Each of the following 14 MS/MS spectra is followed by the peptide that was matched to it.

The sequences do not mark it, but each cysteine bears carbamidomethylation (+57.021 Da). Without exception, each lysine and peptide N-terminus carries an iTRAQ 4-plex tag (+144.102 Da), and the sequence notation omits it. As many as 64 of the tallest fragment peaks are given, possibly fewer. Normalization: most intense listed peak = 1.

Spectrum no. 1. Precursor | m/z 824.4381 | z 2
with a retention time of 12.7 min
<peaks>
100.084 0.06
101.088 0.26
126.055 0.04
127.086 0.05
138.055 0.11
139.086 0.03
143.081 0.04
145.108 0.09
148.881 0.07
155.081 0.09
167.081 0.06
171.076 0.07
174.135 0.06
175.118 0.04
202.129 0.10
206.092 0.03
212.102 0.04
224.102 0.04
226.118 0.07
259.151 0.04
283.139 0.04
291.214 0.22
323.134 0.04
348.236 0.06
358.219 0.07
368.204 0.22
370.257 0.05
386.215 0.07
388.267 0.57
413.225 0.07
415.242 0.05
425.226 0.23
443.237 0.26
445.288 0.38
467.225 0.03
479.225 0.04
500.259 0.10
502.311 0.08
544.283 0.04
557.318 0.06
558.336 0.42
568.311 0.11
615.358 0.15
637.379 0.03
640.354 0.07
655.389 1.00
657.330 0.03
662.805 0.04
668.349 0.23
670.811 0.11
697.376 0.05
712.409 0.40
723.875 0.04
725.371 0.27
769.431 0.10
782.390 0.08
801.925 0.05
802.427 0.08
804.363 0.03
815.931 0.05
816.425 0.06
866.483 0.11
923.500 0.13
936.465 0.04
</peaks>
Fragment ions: 175.118 is y1+, 668.349 is y6+, 725.371 is y7+, 723.875 is y14++, 202.129 is b1+, 386.215 is b3+, 923.500 is b8+, 368.204 is b3-H2O+, 174.135 is a1+, 358.219 is a3+, 815.931 is p-NH3++, 145.108 is intact tag
Best match: GSPSSHLLGADHGLR (prob. 90%)
Calculated mass: 1646.8611 Da

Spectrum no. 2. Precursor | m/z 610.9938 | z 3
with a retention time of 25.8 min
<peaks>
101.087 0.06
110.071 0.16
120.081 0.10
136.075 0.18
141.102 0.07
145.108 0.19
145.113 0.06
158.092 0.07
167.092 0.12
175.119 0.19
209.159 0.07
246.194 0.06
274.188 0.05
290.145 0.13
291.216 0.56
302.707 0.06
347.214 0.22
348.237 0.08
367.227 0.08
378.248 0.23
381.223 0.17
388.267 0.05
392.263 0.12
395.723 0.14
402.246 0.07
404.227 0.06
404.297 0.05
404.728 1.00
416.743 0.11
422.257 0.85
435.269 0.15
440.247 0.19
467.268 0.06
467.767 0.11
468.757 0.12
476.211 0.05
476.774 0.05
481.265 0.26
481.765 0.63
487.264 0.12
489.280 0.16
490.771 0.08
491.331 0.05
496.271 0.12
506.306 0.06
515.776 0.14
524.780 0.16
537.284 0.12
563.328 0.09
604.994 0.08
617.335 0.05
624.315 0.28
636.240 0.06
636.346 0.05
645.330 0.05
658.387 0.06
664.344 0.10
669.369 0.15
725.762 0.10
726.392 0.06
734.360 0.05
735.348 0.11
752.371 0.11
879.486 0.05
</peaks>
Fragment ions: 291.216 is y1+, 422.257 is y2+, 537.284 is y3+, 624.315 is y4+, 752.371 is y5+, 209.159 is b1++, 347.214 is b3++, 404.728 is b4++, 879.486 is b5+, 440.247 is b5++, 490.771 is b6++, 274.188 is y1-NH3+, 734.360 is y5-H2O+, 735.348 is y5-NH3+, 395.723 is b4-H2O++, 481.765 is b6-H2O++, 604.994 is p-H2O+++, 120.081 is F immonium
Best match: KFEDATVQSDMK (prob. 99%)
Calculated mass: 1829.9559 Da

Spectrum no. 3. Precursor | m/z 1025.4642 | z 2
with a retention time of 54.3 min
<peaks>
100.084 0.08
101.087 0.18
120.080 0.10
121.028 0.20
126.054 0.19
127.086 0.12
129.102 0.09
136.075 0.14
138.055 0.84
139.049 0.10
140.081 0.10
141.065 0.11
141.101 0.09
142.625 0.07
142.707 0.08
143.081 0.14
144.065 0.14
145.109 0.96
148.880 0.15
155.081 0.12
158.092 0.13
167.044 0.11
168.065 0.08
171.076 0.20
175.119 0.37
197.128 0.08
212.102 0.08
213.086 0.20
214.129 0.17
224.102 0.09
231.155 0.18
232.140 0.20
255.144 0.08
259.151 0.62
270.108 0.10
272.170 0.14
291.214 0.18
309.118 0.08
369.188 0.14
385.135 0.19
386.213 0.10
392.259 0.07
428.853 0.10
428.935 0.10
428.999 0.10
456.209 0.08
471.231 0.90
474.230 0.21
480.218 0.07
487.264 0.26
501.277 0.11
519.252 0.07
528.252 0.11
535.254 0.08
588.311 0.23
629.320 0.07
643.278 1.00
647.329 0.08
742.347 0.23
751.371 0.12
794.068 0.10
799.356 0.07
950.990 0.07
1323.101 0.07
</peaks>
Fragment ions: 175.119 is y1+, 272.170 is y2+, 386.213 is y3+, 487.264 is y4+, 588.311 is y5+, 751.371 is y6+, 259.151 is b1+, 471.231 is b3+, 528.252 is b4+, 643.278 is b5+, 742.347 is b6+, 158.092 is y1-NH3+, 255.144 is y2-NH3+, 369.188 is y3-NH3+, 231.155 is a1+, 127.086 is GP-CO internal, 155.081 is GP internal, 212.102 is NP internal, 213.086 is PD internal, 270.108 is PDG internal, 385.135 is PDGD internal, 136.075 is Y immonium, 145.109 is intact tag
Best match: NPDGDVGGPWCYTTNPR (prob. 99%)
Calculated mass: 2048.9132 Da

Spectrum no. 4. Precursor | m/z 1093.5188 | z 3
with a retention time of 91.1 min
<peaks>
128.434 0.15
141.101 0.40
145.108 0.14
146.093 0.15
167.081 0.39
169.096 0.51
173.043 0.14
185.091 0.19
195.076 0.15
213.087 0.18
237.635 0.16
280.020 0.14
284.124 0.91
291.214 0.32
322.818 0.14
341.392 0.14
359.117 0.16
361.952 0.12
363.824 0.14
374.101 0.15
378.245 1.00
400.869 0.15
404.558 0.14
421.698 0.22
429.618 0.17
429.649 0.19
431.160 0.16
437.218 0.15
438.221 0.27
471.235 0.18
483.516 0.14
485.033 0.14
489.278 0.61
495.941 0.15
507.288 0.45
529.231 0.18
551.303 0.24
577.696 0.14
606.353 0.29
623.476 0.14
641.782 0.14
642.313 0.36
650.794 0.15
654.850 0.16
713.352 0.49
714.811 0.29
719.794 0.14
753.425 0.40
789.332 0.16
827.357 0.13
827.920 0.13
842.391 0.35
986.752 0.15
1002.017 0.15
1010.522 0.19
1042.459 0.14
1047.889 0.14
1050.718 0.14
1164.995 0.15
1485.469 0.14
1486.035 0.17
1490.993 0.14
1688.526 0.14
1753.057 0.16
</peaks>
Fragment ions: 291.214 is y1+, 378.245 is y2+, 507.288 is y3+, 606.353 is y4+, 753.425 is y5+, 1010.522 is y8+, 529.231 is b3+, 642.313 is b4+, 713.352 is b5+, 842.391 is b6+, 421.698 is b6++, 471.235 is b7++, 714.811 is b11++, 489.278 is y3-H2O+, 641.782 is b10-NH3++, 284.124 is PAD internal, 359.117 is END internal, 431.160 is M(ox)PAD internal, 145.108 is intact tag
Best match: SHCIAEVENDEM(ox)PADLPSLAADFVESK (prob. 90%)
Calculated mass: 3277.5362 Da

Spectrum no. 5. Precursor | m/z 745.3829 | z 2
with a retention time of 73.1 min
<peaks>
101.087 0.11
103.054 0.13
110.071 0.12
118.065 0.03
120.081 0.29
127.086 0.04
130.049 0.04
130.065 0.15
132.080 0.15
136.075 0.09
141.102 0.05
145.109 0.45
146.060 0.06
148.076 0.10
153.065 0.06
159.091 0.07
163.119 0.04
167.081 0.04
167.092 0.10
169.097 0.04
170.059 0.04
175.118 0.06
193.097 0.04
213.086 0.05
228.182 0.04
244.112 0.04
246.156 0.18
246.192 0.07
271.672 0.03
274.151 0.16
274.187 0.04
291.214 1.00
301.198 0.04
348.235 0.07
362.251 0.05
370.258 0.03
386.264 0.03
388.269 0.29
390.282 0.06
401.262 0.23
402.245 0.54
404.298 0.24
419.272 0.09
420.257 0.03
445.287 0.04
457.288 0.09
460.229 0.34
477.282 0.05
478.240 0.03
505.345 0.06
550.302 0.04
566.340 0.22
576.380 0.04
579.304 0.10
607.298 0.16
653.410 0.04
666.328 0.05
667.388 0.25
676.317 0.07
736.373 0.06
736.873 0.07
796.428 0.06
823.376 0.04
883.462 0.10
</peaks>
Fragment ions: 291.214 is y1+, 419.272 is y2+, 566.340 is y3+, 667.388 is y4+, 796.428 is y5+, 883.462 is y6+, 274.151 is b1+, 460.229 is b2+, 607.298 is b3+, 823.376 is b5+, 274.187 is y1-NH3+, 401.262 is y2-H2O+, 402.245 is y2-NH3+, 676.317 is b4-H2O+, 246.156 is a1+, 579.304 is a3+, 736.373 is p-H2O++, 736.873 is p-NH3++, 120.081 is F immonium, 159.091 is W immonium, 145.109 is intact tag
Best match: EWFSETFQK (prob. 99%)
Calculated mass: 1488.7493 Da

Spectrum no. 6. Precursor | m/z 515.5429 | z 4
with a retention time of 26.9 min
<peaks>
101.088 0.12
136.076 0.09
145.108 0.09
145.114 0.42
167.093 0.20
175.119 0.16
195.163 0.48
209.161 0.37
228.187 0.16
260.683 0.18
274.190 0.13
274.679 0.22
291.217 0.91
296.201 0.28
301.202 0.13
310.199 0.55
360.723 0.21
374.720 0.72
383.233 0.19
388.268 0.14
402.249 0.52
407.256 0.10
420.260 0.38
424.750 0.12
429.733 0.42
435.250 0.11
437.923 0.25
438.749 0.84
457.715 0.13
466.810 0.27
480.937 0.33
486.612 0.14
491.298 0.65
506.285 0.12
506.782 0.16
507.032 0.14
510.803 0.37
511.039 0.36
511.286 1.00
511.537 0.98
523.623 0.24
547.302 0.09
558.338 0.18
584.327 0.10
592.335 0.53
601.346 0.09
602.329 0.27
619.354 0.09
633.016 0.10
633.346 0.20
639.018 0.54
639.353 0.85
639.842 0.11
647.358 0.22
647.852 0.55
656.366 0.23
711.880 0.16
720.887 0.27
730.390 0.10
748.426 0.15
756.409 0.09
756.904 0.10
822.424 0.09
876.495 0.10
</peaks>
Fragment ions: 291.217 is y1+, 420.260 is y2+, 491.298 is y3+, 619.354 is y4+, 510.803 is y6++, 592.335 is y7++, 656.366 is y8++, 720.887 is y9++, 756.409 is y10++, 209.161 is b1++, 274.679 is b2++, 310.199 is b3++, 748.426 is b4+, 374.720 is b4++, 876.495 is b5+, 438.749 is b5++, 437.923 is b7+++, 480.937 is b8+++, 523.623 is b9+++, 547.302 is b10+++, 274.190 is y1-NH3+, 402.249 is y2-H2O+, 601.346 is y4-H2O+, 602.329 is y4-NH3+, 730.390 is y5-H2O+, 647.358 is y8-H2O++, 647.852 is y8-NH3++, 711.880 is y9-H2O++, 511.039 is p-H2O++++, 511.286 is p-NH3++++, 136.076 is Y immonium, 511.537 is p-NH3++++ M+1, 756.904 is y10++ M+1
Best match: KMAEQYKEQAEK (prob. 99%)
Calculated mass: 2058.1267 Da

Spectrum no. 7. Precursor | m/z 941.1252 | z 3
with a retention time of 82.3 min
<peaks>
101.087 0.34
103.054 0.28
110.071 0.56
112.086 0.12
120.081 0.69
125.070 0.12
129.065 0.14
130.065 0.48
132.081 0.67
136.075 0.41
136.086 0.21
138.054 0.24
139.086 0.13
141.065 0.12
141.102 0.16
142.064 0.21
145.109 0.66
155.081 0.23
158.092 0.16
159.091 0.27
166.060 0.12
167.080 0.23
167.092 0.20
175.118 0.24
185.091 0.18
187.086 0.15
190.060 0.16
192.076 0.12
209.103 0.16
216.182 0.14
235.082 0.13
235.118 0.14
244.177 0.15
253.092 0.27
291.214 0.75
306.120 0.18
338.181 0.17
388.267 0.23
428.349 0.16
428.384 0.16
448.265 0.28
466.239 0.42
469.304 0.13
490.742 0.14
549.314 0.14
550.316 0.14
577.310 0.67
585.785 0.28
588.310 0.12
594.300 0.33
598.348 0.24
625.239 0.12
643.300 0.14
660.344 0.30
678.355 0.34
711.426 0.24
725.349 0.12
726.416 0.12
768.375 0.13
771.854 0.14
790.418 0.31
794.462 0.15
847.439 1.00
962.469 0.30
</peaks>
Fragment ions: 175.118 is y1+, 338.181 is y2+, 466.239 is y3+, 594.300 is y4+, 790.418 is y6+, 847.439 is y7+, 962.469 is y8+, 585.785 is y10++, 643.300 is y11++, 771.854 is y13++, 244.177 is b1+, 448.265 is b3+, 577.310 is b4+, 678.355 is b5+, 158.092 is y1-NH3+, 660.344 is b5-H2O+, 216.182 is a1+, 549.314 is a4+, 155.081 is GP internal, 209.103 is HA internal, 253.092 is DH internal, 110.071 is H immonium, 112.086 is R-NH3 immonium, 120.081 is F immonium, 136.075 is Y immonium, 159.091 is W immonium, 145.109 is intact tag
Best match: VFGETTNSLSVAWDHADGPVQQYR (prob. 99%)
Calculated mass: 2820.3589 Da

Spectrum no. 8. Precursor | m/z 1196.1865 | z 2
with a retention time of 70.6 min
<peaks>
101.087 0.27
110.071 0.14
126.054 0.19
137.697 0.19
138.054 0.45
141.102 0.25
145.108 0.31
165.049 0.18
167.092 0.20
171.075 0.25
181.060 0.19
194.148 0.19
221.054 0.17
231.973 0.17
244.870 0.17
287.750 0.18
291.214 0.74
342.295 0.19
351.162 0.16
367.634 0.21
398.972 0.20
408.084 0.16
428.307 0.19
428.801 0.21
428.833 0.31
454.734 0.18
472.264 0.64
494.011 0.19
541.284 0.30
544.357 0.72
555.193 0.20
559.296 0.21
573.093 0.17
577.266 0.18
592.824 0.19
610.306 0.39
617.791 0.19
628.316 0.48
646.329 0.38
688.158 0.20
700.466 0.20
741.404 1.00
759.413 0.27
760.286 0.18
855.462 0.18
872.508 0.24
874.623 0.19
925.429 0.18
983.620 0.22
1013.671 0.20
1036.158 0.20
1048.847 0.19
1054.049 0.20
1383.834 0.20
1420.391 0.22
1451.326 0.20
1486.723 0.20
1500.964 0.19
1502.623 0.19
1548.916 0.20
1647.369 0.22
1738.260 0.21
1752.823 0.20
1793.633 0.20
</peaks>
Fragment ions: 291.214 is y1+, 544.357 is y4+, 700.466 is y5+, 472.264 is b3+, 559.296 is b4+, 646.329 is b5+, 759.413 is b6+, 541.284 is b4-H2O+, 628.316 is b5-H2O+, 741.404 is b6-H2O+, 855.462 is b7-NH3+, 145.108 is intact tag
Best match: VNNSSLIGVGYTQTLRPGVK (prob. 90%)
Calculated mass: 2390.3525 Da

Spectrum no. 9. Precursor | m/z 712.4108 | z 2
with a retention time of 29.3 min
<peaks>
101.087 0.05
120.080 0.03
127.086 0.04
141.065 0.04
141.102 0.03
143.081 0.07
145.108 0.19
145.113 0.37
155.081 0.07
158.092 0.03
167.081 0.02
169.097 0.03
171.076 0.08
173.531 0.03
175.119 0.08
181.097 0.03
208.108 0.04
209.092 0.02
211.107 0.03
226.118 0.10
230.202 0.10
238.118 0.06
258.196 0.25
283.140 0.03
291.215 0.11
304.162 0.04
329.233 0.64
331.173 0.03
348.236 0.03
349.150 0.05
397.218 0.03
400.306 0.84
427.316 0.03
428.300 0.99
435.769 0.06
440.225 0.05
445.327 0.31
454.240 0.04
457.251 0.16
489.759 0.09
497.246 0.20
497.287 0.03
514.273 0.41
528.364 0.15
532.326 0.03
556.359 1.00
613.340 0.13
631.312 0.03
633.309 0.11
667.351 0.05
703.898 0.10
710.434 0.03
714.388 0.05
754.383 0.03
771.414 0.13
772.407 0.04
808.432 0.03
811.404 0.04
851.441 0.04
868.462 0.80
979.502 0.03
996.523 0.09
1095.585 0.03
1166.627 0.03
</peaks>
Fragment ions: 175.119 is y1+, 457.251 is y4+, 514.273 is y5+, 613.340 is y6+, 714.388 is y7+, 771.414 is y8+, 868.462 is y9+, 996.523 is y10+, 1095.585 is y11+, 1166.627 is y12+, 258.196 is b1+, 329.233 is b2+, 428.300 is b3+, 556.359 is b4+, 710.434 is b6+, 158.092 is y1-NH3+, 440.225 is y4-NH3+, 497.246 is y5-NH3+, 754.383 is y8-NH3+, 851.441 is y9-NH3+, 979.502 is y10-NH3+, 489.759 is y10-H2O++, 230.202 is a1+, 400.306 is a3+, 528.364 is a4+, 703.898 is p-NH3++, 127.086 is PG-CO internal, 155.081 is PG internal, 226.118 is QP internal, 283.140 is QPG internal, 145.108 is intact tag
Best match: IAVQPGTVGPQGR (prob. 99%)
Calculated mass: 1422.8065 Da

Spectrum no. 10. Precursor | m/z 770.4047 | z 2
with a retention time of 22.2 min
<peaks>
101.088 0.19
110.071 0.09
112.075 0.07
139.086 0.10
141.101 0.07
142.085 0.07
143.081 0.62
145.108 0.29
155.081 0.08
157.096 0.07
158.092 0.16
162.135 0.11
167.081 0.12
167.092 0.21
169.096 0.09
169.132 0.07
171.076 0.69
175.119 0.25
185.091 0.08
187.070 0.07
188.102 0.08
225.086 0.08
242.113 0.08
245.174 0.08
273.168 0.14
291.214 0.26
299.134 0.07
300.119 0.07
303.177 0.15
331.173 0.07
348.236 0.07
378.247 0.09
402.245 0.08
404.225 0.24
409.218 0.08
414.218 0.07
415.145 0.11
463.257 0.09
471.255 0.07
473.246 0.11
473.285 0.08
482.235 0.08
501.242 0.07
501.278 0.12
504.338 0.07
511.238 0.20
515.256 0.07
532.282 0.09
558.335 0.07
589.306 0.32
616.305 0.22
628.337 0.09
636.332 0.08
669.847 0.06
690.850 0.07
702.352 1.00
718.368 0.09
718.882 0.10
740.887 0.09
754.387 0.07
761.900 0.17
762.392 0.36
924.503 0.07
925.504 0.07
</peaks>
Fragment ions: 175.119 is y1+, 409.218 is y3+, 924.503 is y6+, 273.168 is b1+, 501.278 is b3+, 616.305 is b4+, 158.092 is y1-NH3+, 245.174 is a1+, 473.285 is a3+, 145.108 is intact tag, 925.504 is y6+ M+1
Best match: QVEDEKNSFR (prob. 90%)
Calculated mass: 1538.7933 Da

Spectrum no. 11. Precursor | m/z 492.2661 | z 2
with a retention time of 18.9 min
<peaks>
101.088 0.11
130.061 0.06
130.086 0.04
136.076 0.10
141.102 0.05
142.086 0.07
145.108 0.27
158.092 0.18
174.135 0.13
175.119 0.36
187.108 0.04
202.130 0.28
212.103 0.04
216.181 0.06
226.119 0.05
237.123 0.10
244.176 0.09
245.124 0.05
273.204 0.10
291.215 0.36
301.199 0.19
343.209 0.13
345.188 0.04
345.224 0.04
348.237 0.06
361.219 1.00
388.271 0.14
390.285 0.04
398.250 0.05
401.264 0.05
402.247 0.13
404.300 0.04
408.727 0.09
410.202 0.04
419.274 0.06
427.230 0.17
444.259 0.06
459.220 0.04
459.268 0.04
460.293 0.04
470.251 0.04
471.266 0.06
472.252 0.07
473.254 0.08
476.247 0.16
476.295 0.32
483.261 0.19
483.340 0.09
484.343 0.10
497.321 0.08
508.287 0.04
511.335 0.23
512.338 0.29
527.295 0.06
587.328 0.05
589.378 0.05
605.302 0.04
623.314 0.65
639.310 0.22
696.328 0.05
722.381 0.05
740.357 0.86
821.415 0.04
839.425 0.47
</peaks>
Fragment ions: 175.119 is y1+, 361.219 is y3+, 476.247 is y4+, 639.310 is y5+, 740.357 is y6+, 244.176 is b1+, 345.224 is b2+, 508.287 is b3+, 623.314 is b4+, 722.381 is b5+, 158.092 is y1-NH3+, 245.124 is y2-NH3+, 343.209 is y3-H2O+, 459.220 is y4-NH3+, 605.302 is b4-H2O+, 216.181 is a1+, 483.261 is p-H2O++, 187.108 is VS internal, 136.076 is Y immonium, 145.108 is intact tag
Best match: VTYDVSR (prob. 99%)
Calculated mass: 982.5205 Da

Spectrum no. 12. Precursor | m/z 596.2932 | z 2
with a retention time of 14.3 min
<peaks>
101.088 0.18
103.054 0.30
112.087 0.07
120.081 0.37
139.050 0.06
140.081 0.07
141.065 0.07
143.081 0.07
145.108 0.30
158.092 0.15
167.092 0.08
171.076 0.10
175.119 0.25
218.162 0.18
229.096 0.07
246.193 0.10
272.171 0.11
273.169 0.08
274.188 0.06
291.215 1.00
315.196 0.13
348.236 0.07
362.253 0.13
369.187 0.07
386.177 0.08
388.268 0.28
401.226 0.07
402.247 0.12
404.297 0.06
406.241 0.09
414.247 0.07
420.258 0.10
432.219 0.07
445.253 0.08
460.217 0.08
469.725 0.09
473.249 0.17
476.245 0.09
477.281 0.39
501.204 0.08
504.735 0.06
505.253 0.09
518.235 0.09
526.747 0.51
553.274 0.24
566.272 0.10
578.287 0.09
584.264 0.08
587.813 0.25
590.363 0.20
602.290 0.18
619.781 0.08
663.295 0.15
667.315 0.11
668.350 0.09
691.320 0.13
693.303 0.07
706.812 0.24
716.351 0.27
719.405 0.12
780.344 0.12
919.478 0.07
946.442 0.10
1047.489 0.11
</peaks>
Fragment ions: 175.119 is y1+, 272.171 is y2+, 716.351 is y6+, 946.442 is y8+, 476.245 is b3+, 693.303 is b5+, 158.092 is y1-NH3+, 369.187 is y3-NH3+, 218.162 is a1+, 112.087 is R-NH3 immonium, 145.108 is intact tag
Best match: TTEGCLNPR (prob. 90%)
Calculated mass: 1190.5836 Da

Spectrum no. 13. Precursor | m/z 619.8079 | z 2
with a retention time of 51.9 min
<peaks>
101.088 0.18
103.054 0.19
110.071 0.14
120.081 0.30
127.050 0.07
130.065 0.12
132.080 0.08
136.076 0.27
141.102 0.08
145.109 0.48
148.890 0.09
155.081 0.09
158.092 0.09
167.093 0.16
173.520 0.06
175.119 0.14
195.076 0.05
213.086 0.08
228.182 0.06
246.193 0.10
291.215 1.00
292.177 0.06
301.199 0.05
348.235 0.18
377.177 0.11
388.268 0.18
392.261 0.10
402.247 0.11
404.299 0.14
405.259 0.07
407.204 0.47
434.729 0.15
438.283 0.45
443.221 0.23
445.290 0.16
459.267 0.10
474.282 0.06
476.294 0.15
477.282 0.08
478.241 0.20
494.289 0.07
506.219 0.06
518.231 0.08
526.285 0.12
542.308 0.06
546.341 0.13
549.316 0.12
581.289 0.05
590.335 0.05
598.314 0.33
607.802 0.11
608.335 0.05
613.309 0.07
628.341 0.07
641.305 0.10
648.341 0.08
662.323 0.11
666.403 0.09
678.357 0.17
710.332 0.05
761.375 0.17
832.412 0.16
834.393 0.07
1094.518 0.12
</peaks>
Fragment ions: 291.215 is y1+, 438.283 is y2+, 598.314 is y3+, 761.375 is y4+, 832.412 is y5+, 292.177 is b1+, 407.204 is b2+, 478.241 is b3+, 641.305 is b4+, 581.289 is y3-NH3+, 613.309 is a4+, 120.081 is F immonium, 136.076 is Y immonium, 145.109 is intact tag
Best match: FDAYCFK (prob. 85%) or anything else (prob. 15%)
Calculated mass: 1237.6045 Da

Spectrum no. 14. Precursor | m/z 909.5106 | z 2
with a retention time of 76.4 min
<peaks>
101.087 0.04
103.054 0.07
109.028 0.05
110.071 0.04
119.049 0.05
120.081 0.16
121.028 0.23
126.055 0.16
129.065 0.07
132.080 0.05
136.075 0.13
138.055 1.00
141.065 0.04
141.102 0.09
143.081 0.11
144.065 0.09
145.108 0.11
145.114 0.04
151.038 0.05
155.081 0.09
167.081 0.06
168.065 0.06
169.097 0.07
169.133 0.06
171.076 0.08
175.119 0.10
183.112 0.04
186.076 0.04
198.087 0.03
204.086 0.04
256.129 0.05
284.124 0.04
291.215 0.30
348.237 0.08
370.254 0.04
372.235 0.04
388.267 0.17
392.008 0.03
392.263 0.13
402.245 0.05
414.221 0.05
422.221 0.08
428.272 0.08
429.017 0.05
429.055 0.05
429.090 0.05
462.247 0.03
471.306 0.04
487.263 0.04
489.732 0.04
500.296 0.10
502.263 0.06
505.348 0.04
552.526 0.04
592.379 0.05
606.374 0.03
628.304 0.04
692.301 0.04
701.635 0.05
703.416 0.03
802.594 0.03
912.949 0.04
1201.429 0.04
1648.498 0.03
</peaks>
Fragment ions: 291.215 is y1+, 392.263 is y2+, 505.348 is y3+, 592.379 is y4+, 372.235 is b2+, 500.296 is b3+, 703.416 is y5-NH3+, 145.108 is intact tag
Best match: VQQLEEQVQSLTK (prob. 90%)
Calculated mass: 1817.0138 Da

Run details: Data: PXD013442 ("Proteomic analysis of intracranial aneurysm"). The origin of the sample is Homo sapiens. Conditions of this sample: material: brain vessel tissue; groups in itraq mix: control and three intracranial aneurysm subgroups (pooled). The digestion used trypsin. Which instrument and fragmentation? LTQ Orbitrap and HCD.